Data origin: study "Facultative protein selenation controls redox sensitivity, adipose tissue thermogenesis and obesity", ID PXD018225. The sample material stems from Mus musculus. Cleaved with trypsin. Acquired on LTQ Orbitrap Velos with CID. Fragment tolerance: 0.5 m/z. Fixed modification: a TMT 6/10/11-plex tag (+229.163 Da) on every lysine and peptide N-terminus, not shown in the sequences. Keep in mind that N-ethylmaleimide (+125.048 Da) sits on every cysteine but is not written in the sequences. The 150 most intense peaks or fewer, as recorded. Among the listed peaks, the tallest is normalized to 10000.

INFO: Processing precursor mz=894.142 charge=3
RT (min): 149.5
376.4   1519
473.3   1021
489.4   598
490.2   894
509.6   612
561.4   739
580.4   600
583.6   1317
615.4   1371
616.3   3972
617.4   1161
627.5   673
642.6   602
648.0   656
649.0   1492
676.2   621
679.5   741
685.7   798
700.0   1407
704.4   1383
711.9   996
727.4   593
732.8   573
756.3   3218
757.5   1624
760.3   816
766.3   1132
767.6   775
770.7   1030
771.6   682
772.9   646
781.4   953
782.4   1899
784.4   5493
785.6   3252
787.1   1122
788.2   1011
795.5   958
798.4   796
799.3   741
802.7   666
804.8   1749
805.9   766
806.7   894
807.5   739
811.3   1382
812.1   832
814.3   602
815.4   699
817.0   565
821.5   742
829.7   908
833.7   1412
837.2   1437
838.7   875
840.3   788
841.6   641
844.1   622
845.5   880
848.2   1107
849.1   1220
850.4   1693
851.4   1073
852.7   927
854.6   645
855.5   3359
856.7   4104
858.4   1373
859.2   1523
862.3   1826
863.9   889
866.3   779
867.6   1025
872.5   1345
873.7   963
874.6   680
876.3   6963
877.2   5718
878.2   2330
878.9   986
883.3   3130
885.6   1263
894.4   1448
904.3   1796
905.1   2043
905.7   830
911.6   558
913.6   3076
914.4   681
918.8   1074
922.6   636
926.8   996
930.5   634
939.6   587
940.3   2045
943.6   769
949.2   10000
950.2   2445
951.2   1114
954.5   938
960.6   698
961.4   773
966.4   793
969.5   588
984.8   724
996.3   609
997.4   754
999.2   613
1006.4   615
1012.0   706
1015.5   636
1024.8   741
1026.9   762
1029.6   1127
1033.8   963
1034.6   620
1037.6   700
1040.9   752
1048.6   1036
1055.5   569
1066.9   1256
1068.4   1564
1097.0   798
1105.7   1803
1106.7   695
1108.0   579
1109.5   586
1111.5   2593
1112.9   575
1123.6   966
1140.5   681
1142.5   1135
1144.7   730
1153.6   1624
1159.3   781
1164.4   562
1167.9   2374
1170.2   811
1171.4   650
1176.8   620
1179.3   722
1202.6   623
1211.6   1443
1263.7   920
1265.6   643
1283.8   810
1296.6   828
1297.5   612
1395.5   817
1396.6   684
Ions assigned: 949.2 b16^2; 784.4 y7; 856.7 b14^2; 855.5 y8; 785.6 y7 13C; 756.3 b5; 913.6 b15^2; 1167.9 b20^2; 757.5 b5 13C; 649.0 b11^2; 1296.6 b11; 1283.8 y11; 1037.6 y10-18; 627.5 b4; 1297.5 b11 13C; 1055.5 y10
Putative IDs:
#1 ALNVEPDGTGLTCSLAPNILSQL: 60%